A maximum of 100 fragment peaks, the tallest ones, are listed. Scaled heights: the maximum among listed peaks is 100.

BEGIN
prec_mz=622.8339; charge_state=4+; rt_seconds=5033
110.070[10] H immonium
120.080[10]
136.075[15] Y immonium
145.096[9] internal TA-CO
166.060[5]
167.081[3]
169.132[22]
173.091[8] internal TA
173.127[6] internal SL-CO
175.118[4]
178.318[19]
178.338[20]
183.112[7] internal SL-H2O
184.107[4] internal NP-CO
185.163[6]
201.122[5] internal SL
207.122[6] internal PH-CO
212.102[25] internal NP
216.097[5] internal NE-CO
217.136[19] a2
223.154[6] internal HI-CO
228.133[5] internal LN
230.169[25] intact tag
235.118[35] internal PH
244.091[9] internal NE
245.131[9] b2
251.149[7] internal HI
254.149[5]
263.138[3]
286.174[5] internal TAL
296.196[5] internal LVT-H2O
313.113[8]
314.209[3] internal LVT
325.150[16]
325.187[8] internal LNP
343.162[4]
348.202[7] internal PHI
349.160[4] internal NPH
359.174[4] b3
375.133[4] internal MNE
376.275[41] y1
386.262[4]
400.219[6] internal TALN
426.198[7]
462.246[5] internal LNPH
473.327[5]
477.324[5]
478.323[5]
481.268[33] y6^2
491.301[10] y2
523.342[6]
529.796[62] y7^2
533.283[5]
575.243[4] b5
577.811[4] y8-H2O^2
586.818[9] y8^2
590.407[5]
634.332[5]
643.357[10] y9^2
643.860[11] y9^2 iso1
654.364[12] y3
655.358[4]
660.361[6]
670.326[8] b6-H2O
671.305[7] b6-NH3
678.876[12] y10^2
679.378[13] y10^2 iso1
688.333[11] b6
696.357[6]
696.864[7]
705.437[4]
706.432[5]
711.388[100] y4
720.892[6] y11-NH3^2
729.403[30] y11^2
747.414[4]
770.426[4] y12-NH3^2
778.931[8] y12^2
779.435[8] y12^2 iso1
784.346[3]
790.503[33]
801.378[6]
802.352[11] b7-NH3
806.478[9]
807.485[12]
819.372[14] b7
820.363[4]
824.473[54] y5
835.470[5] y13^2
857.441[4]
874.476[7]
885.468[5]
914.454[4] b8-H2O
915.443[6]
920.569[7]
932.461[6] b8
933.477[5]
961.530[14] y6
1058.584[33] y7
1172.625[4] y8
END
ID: LMNESLMLVTALNPHIGYDK[TMT6plex]
ID confidence: 99%
Modifications: a TMT 6/10/11-plex tag on K20
Molecular formula: C108[13C]4H183N26[15N]O32S2
Explained intensity: 72%
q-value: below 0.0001
Source protein: Fumarate hydratase, mitochondrial (FH, P07954)
Protein positions: 448-467
Neutral mass: 2487.306 Da
Order taken from the database: L1-M2, E4-S5

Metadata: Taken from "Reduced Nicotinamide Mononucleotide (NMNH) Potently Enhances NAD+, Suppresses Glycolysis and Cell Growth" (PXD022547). The sample was sourced from Homo sapiens. Recorded for this sample: material: cultured cells. The peptides come from proteins digested with trypsin. Instrument: Orbitrap Fusion Lumos; fragmentation: HCD.